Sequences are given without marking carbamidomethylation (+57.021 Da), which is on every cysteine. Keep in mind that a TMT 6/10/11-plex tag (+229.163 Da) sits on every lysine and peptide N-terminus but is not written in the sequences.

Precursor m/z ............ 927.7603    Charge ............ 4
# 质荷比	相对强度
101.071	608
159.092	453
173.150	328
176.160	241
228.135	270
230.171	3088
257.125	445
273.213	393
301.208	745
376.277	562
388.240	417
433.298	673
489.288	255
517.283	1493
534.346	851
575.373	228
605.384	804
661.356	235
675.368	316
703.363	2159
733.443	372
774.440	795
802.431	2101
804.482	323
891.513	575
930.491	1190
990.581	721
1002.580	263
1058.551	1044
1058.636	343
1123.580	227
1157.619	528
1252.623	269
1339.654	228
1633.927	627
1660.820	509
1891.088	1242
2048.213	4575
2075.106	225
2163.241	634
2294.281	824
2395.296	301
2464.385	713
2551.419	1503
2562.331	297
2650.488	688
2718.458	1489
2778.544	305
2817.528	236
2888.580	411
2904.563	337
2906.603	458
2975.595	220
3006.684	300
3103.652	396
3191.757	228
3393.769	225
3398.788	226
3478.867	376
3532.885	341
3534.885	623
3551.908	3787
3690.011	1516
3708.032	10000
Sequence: ASEWVQQVSGLMDGKGGGKDVSAQATGK
How sure: firm, 99%
Modified residues: only the fixed ones
Calculated mass: 3707.0124 Da
Share of listed intensity explained: 81%
Cleavages seen: 22 of 27
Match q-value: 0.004
Taxon: Homo sapiens
Peaks accounted for:
376.277	y(1) +K
433.298	y(2) +G
534.346	y(3) +T
605.384	y(4) +A
733.443	y(5) +Q
804.482	y(6) +A
891.513	y(7) +S
990.581	y(8) +V
1633.927	y(13)
2048.213	y(15) +GK
2163.241	y(16) +D
2294.281	y(17) +M
2464.385	y(19) +GL
2551.419	y(20) +S
2650.488	y(21) +V
2778.544	y(22) +Q
2906.603	y(23) +Q
3191.757	y(25) +WV
301.208	b(1) +A
388.240	b(2) +S
517.283	b(3) +E
703.363	b(4) +W
802.431	b(5) +V
930.491	b(6) +Q
1058.551	b(7) +Q
1157.619	b(8) +V
1660.820	b(13)
2075.106	b(15) +GK
1123.580	b(18)++ +GGG
2718.458	b(20) +KD
2817.528	b(21) +V
2904.563	b(22) +S
2975.595	b(23) +A
3103.652	b(24) +Q
2888.580	y(23)-H2O
273.213	a(1)
489.288	a(3)
675.368	a(4)
774.440	a(5)
3708.032	prec
228.135	internal VQ
257.125	internal QQ
661.356	internal MDGK
101.071	Q immonium
159.092	W immonium
230.171	tag ion

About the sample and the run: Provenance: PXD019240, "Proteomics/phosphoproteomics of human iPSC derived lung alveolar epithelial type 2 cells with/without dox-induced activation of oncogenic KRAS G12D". This one is from Homo sapiens. Conditions of this sample: strain: iPSC line with NKX2-1 GFP and SFTPC tdTomato reporters; material: iPSC-derived alveolar epithelial type 2 cells; genotype: doxycycline-inducible KRAS G12D in AAVS1; extract: whole proteome; tmt mix: doxycycline vs vehicle. Proteins were subjected to digestion with trypsin. Spectra were acquired on Q Exactive HF-X. Multiply charged fragments may be listed at their singly charged m/z, since the data were charge-deconvoluted.